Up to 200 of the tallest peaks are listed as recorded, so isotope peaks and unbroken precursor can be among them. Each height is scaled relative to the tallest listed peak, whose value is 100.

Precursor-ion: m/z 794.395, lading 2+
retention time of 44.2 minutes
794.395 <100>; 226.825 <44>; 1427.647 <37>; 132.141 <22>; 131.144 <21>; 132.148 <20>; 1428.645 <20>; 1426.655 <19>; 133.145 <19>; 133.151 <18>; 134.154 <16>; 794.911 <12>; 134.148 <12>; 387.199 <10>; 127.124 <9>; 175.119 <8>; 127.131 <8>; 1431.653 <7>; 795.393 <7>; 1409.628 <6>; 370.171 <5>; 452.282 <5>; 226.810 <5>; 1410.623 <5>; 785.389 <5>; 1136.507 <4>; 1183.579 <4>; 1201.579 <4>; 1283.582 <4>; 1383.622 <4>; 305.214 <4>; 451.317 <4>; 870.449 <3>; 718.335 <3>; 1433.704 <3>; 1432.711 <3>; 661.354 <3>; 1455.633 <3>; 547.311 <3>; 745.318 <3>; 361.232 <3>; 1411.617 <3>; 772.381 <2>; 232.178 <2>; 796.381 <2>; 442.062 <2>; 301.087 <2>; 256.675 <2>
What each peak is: 175.119 is y1 +R | 387.199 is y3 +PD | 718.335 is y6 +TTE | 1136.507 is y10 | 452.282 is b1 +[+304.2071]-F | 870.449 is b5 | 1201.579 is b8 +TTE | 370.171 is y3-NH3 | 1183.579 is b8-H2O | 785.389 is precursor-H2O 2+ | 794.395 is precursor 2+ | 305.214 is intact tag | 127.124 is tag reporter | 127.131 is tag reporter | 131.144 is tag reporter | 132.141 is tag reporter | 132.148 is tag reporter | 133.145 is tag reporter | 133.151 is tag reporter | 134.148 is tag reporter | 134.154 is tag reporter
Assignment: [+304.2071]-FSTTETTEPDR
Estimated probability: 90%
Molecular formula: C61[13C]7H107N15[15N]2O26 | Neutral mass: 1586.775 Da | Order taken from the database: S2-E5, T6-E8, P9-D10

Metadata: Proteolysis: trypsin. The peptides were measured on Orbitrap Fusion Lumos.